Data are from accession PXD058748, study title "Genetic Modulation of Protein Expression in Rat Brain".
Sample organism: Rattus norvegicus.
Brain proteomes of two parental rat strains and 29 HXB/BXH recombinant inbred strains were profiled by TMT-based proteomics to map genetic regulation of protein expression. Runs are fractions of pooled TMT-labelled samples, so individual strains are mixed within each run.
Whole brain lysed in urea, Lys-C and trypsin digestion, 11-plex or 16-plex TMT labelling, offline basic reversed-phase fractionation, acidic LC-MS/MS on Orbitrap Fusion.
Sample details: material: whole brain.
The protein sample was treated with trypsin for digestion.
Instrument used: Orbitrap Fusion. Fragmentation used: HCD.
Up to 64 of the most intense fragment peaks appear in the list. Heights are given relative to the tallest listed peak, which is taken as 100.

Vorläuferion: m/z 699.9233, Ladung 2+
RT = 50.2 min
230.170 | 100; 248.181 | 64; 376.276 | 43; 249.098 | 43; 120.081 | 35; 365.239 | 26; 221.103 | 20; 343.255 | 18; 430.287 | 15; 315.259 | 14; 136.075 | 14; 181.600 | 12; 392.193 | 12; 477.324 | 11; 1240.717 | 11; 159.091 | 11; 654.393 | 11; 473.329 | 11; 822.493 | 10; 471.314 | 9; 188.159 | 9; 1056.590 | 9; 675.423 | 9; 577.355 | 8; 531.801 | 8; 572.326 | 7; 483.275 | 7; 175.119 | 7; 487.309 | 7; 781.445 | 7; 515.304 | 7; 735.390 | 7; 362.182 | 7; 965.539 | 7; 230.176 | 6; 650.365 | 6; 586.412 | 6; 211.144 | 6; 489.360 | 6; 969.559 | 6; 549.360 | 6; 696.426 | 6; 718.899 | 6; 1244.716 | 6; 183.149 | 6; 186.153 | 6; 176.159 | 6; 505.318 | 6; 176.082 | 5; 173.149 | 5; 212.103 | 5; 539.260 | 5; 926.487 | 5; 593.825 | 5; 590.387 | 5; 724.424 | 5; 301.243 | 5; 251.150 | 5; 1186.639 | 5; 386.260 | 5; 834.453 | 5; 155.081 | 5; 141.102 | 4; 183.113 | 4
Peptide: [TMT6plex]-LSFFGLEK[TMT6plex]
Reliability: high
Also possible: none found
Modifications: a TMT 6/10/11-plex tag on the N-terminus and a TMT 6/10/11-plex tag on K8 | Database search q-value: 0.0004 | Taxon: Rattus norvegicus | Order not shown by the fragments: none
Assignments: 120.081 -> immonium F | 230.170 -> intact tag | 315.259 -> a1+ | 343.255 -> b1+ | 376.276 -> y1+ | 430.287 -> b2+ | 487.309 -> y2-H2O+ | 505.318 -> y2+ | 549.360 -> a3+ | 577.355 -> b3+ | 675.423 -> y4+ | 696.426 -> a4+ | 724.424 -> b4+ | 781.445 -> b5+ | 822.493 -> y5+ | 969.559 -> y6+ | 1056.590 -> y7+